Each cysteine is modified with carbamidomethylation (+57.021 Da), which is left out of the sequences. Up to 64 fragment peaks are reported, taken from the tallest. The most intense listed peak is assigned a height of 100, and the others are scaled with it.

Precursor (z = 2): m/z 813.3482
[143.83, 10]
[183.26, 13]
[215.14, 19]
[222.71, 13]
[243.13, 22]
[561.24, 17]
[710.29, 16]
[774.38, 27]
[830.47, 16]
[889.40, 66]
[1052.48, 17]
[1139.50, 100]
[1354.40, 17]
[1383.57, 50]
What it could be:
1. IEDESYDGNEAVER (prob. 90%)
Backbone bonds with an ion: 5 of 13
Protein match: Laminin subunit gamma-1 (LOC113499965, A0A7E5W6Z5)
Location: 1128-1141
Protein's organism: Trichoplusia ni
Stretches of unproven order: I1-E2, D3-E4, G8-R14
Identified fragments:
m/z 215.14: a2
m/z 243.13: b2
m/z 561.24: y10-H2O 2+
m/z 774.38: y7
m/z 889.40: y8
m/z 1052.48: y9
m/z 1139.50: y10
m/z 1383.57: y12

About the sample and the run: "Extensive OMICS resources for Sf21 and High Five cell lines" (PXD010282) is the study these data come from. The study's record names Spodoptera frugiperda and Trichoplusia ni. Sample details: strain: High Five; material: cells; extract: tryptic peptides, high pH reversed-phase prefractionated; method: MaxQuant Andromeda peak list, HCD FTMS. The peptides come from proteins digested with trypsin. Note that fragments of known charge are reported as if singly charged.